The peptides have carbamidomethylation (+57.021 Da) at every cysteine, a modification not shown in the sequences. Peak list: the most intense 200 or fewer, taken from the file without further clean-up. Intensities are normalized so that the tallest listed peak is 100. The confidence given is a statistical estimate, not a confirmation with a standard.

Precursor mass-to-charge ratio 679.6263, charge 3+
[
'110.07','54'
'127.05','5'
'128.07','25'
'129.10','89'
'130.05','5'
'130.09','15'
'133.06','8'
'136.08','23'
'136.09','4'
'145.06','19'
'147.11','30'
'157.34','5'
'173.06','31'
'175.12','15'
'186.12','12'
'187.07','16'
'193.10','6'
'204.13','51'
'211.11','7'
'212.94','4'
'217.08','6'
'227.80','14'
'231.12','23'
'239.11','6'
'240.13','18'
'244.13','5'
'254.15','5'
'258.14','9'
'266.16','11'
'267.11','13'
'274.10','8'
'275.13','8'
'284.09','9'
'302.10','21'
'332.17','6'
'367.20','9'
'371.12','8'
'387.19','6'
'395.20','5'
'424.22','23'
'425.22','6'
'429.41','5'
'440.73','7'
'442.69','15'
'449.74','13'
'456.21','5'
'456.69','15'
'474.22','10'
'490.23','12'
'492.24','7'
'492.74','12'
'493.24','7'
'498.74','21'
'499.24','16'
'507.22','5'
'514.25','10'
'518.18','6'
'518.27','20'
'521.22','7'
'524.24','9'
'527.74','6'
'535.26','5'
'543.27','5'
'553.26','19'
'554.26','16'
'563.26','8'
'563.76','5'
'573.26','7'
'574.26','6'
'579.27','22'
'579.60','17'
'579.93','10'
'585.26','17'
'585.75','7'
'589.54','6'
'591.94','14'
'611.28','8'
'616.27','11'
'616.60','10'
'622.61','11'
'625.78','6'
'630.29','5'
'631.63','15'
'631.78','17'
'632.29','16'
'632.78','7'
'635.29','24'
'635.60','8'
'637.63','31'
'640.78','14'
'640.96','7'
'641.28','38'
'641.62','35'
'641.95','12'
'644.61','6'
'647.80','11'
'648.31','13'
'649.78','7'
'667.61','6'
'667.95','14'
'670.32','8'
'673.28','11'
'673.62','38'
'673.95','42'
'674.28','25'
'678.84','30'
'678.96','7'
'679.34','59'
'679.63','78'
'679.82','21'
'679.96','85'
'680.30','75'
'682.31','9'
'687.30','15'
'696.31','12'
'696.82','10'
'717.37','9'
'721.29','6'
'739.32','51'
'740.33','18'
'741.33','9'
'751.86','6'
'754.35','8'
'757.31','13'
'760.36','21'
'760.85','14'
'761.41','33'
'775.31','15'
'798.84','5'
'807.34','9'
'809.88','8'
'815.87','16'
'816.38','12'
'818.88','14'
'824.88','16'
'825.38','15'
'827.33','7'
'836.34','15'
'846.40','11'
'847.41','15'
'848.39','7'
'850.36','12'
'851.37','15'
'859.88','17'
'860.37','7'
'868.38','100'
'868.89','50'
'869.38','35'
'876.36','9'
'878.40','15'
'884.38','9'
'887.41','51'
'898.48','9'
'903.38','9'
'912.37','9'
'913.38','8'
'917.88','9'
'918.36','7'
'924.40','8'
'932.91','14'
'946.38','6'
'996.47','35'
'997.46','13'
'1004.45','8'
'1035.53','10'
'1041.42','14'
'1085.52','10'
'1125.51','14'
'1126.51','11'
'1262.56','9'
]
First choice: DGESEKEHEKEGEEGYGK
Assignment confidence: 99%
Not ruled out: none in contention
Formula: C83H125N23O37
Monoisotopic mass: 2035.8607 Da
Precursor error: -1.8 ppm
Share of listed intensity explained: 55%
Bond coverage: 16 of 17
Protein: Zinc finger E-box-binding homeobox 2 (Zeb2, Q9R0G7)
Organism: Mus musculus
Observed mass: 2035.857 Da
Residues the ladder does not order: D1-G2
Interpreted peaks: 110.07 (imm. H), 129.10 (y1-H2O), 130.09 (y1-NH3), 136.08 (imm. Y), 145.06 (a2), 147.11 (y1), 173.06 (b2), 186.12 (y2-H2O), 187.07 (int GE), 204.13 (y2), 217.08 (int ES), 240.13 (int EK-H2O), 258.14 (int EK), 267.11 (int EH), 274.10 (a3), 284.09 (b3-H2O), 302.10 (b3), 367.20 (y3), 371.12 (b4-H2O), 387.19 (int EKE), 395.20 (int KEH), 424.22 (y4), 425.22 (y4 isotope), 456.69 (b8 2+), 474.22 (int ESEK), 490.23 (y9-NH3 2+), 498.74 (y9 2+), 499.24 (y9 2+ isotope), 518.18 (b5), 521.22 (b9 2+), 524.24 (int EKEH), 535.26 (y5-H2O), 553.26 (y5), 554.26 (y10-H2O 2+), 563.26 (y10 2+), 563.76 (y10 2+ isotope), 579.27 (y15 3+), 579.60 (y15 3+ isotope), 579.93 (y15 3+ 2nd isotope), 585.26 (b10 2+), 585.75 (b10 2+ isotope), 631.78 (y11 2+), 632.29 (y11 2+ isotope), 632.78 (y11 2+ 2nd isotope), 640.78 (b11-H2O 2+), 649.78 (b11 2+), 673.62 (precursor-H2O 3+), 673.95 (precursor-H2O 3+ isotope), 679.63 (precursor 3+), 679.96 (precursor 3+ isotope), 680.30 (precursor 3+ 2nd isotope), 682.31 (y6), 687.30 (y12-H2O 2+), 696.31 (y12 2+), 739.32 (y7), 740.33 (y7 isotope), 741.33 (y7 2nd isotope), 757.31 (b7-H2O), 760.36 (y13 2+), 760.85 (y13 2+ isotope), 775.31 (b7), 807.34 (b14 2+), 815.87 (y14-H2O 2+), 816.38 (y14-H2O 2+ isotope), 824.88 (y14 2+), 825.38 (y14 2+ isotope), 827.33 (b15-NH3 2+), 850.36 (y8-H2O), 859.88 (y15-NH3 2+), 884.38 (a8), 912.37 (b8), 913.38 (b8 isotope), 924.40 (y16-NH3 2+), 932.91 (y16 2+), 996.47 (y9), 997.46 (y9 isotope), 1041.42 (b9), 1125.51 (y10), 1126.51 (y10 isotope), 1262.56 (y11)

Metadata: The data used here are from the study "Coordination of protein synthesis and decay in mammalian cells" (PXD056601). In terms of species, the sample is from Mus musculus. FASP digestion (TCEP reduction, iodoacetamide alkylation, trypsin/LysC), C18 StageTip desalting; nanoLC on 50 cm C18 column, 150 min gradient, Orbitrap Exploris 480, data-dependent HCD acquisition, label-free quantification. Protease for the digest: trypsin. The fragmentation method was HCD, and the measurements were made on Orbitrap Exploris 480.